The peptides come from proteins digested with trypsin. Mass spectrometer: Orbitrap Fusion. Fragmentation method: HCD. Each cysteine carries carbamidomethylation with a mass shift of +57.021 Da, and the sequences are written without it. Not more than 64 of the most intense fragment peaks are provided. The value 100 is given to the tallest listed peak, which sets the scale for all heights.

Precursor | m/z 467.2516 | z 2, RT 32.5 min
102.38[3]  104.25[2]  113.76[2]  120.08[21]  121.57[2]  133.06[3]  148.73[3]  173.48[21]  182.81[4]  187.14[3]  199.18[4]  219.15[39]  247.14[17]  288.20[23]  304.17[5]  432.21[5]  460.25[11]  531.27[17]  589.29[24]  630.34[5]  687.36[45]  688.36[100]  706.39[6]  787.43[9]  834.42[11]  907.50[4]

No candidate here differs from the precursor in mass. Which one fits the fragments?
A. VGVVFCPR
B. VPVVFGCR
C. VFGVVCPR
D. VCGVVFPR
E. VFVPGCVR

The peptide is VFGVVCPR (C). Compare the matched b and y ions: 2 for A, 1 for B, 7 for C, 1 for D and 3 for E.

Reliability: 99%
Identified fragments:
ion	m/z
y3	432.21
y4	531.27
y5	630.34
y6	687.36
y7	834.42
b2	247.14
b3	304.17
a2	219.15
imm. F	120.08